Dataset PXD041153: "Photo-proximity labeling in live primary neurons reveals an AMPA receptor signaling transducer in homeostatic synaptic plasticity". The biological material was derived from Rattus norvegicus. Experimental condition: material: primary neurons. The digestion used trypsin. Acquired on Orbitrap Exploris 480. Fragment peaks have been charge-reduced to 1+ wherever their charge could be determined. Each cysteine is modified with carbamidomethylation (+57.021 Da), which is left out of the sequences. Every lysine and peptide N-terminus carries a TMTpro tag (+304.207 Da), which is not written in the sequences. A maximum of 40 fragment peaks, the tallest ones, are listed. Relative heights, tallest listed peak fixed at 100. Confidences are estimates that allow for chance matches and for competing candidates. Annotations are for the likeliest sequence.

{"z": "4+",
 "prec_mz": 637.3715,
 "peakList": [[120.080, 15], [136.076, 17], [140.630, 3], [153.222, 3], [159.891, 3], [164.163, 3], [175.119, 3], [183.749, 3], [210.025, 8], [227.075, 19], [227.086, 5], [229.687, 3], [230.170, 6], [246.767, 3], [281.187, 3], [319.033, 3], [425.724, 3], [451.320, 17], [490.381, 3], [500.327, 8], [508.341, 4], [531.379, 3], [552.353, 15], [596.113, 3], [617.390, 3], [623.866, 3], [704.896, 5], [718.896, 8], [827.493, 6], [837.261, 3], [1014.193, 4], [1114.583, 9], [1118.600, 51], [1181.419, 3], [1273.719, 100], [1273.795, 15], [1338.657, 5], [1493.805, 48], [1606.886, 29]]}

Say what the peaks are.
m/z 451.320: y1 +K
m/z 827.493: y4 +FTQ
m/z 500.327: b3^2+ +YKV
m/z 1273.719: b5 +CN
m/z 718.896: b6^2+ +Y
m/z 1493.805: b7 +G
m/z 1606.886: b8 +L
m/z 120.080: imm(F)
m/z 136.076: imm(Y)

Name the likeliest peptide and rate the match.
YKVCNYGLIFTQK
Probability correct: 0.99

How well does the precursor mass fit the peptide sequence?
The calculated m/z is 637.3710, so the error is +0.8 ppm.

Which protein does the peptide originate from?
Non-selective voltage-gated ion channel VDAC3 (Vdac3, Q9R1Z0), residues 62 to 74.

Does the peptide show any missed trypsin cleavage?
Number missed: 1, directly after K2.